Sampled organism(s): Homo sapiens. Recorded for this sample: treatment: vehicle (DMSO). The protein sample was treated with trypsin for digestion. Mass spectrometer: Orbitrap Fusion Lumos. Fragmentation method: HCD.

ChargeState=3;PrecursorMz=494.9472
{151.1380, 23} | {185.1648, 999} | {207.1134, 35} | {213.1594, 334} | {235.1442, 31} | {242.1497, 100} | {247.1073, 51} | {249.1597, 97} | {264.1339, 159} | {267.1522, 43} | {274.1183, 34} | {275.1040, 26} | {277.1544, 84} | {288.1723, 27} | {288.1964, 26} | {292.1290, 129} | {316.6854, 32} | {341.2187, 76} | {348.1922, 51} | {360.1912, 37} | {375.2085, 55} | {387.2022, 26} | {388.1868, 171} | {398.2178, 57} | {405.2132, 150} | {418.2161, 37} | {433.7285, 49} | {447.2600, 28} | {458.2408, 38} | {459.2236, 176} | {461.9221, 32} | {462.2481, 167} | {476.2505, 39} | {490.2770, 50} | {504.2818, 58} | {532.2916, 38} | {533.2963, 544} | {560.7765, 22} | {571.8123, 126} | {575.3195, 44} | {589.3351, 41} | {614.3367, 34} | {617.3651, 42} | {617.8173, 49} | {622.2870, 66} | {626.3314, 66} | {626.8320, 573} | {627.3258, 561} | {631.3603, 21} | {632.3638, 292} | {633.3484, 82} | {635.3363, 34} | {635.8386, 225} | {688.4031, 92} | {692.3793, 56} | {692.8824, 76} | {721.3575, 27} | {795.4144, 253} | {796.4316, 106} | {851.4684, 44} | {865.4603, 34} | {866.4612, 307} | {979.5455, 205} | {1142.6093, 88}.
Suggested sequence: VIQYLAYVASSHK[+4.0251]
Probability: 0.99
Formula: C69H103[2H]4N17O19
Calculated monoisotopic mass: 1481.8180 Da
Share of listed intensity explained: 76%
Bonds covered: 10 of 12
Protein match: Myosin-9 (MYH9, P35579)
Residues: 187-199
Taxon: Homo sapiens
Order not shown by the fragments: A9-S11
Annotation: 151.1380 = y1; 185.1648 = a2; 213.1594 = b2; 242.1497 = internal IQ; 249.1597 = internal YL-CO; 264.1339 = internal QY-CO; 267.1522 = y5++; 277.1544 = internal YL; 288.1964 = y2; 292.1290 = internal QY; 316.6854 = y6++; 341.2187 = b3; 348.1922 = internal YLA; 398.2178 = y7++; 405.2132 = internal IQY; 447.2600 = internal LAYV; 461.9221 = y12+++; 476.2505 = internal QYLA; 490.2770 = y9++; 504.2818 = b4; 533.2963 = y5; 571.8123 = y10++; 617.3651 = b5; 626.8320 = y11-H2O++; 627.3258 = y11-NH3++; 632.3638 = y6; 635.8386 = y11++; 688.4031 = b6; 692.3793 = y12++; 692.8824 = y12++ isotope; 851.4684 = b7; 866.4612 = y8; 979.5455 = y9; 1142.6093 = y10